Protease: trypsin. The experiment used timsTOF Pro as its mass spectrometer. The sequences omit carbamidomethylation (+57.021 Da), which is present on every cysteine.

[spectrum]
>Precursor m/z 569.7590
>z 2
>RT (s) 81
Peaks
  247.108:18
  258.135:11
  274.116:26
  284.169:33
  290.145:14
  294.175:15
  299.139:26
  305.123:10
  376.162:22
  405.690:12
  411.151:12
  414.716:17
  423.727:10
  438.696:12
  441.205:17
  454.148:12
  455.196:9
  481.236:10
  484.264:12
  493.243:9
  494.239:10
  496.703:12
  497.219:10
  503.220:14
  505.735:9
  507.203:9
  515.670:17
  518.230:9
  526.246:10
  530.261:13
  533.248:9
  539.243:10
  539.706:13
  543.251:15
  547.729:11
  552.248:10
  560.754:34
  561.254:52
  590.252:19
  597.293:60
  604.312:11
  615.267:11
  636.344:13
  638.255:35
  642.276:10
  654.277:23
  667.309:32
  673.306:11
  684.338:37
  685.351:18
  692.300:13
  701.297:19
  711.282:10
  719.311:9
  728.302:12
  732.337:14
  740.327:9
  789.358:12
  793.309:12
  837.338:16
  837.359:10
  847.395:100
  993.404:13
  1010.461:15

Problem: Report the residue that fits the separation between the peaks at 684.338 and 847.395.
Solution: Observed 163.057, residue mass 163.063, matched to tyrosine (Y).

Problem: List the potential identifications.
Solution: QYYSNAQHK
Estimated probability: 95%

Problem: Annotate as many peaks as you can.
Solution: 284.169: y(2) | 684.338: y(6) | 847.395: y(7) | 1010.461: y(8) | 505.735: y(8)^2 | 455.196: b(3) | 667.309: y(6)-17 | 497.219: y(8)-17^2 | 274.116: b(2)-18 | 638.255: b(5)-18 | 837.338: b(7)-18 | 560.754: prec-18^2 | 561.254: prec-17^2

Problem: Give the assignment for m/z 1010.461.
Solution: You are looking at y(8) at m/z 1010.461, which corresponds to the last 8 residues (YYSNAQHK), charge 1+.

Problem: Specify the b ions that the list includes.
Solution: b3.